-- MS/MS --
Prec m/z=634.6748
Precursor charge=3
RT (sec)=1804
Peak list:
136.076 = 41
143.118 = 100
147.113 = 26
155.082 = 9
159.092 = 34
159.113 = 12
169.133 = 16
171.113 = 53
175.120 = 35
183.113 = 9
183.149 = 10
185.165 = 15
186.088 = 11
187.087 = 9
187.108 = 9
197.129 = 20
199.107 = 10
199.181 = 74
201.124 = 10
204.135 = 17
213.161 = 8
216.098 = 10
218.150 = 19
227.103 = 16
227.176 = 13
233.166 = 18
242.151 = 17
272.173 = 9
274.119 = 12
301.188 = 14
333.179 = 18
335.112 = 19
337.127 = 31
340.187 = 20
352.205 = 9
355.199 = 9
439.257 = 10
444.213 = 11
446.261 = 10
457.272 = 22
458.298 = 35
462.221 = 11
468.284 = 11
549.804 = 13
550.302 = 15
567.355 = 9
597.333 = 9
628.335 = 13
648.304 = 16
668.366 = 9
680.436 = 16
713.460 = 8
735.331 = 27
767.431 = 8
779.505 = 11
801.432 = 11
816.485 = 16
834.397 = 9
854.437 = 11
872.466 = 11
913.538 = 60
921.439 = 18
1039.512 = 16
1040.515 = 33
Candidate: VLKPELVAMSVSWEDAK [confident]
Chemical formula: C86H140N20O26S
Mass error: +3.0 ppm
Explained intensity: 25%
Bond coverage: 12 of 16
From protein: Sulfatase-modifying factor enzyme-like domain-containing protein (NITMOv2_3647, A0A0K2GGS3)
Residues: 138-154
Residues the ladder does not order: V1-L2, K3-E5, A8-M9
Peaks accounted for:
147.11,y1
218.15,y2
333.18,y3
462.22,y4
648.30,y5
735.33,y6
834.40,y7
921.44,y8
213.16,b2
567.36,b5
680.44,b6
779.51,b7
201.12,y2-NH3
444.21,y4-H2O
185.17,a2
340.19,int(PEL)
355.20,int(KPE)
439.26,int(PELV)
468.28,int(LKPE)
159.09,imm W

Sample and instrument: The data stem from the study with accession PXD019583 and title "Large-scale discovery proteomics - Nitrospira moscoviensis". The origin of the sample is Nitrospira moscoviensis. Recorded for this sample: strain: M-1; genome: NZ_CP011801.1; material: cells; medium: NOB mineral salts medium with nitrite; setting: membrane bioreactor, steady state; extract: membrane protein fraction (DDM solubilised). Cleavage enzyme: trypsin. The experiment used Q Exactive as its mass spectrometer.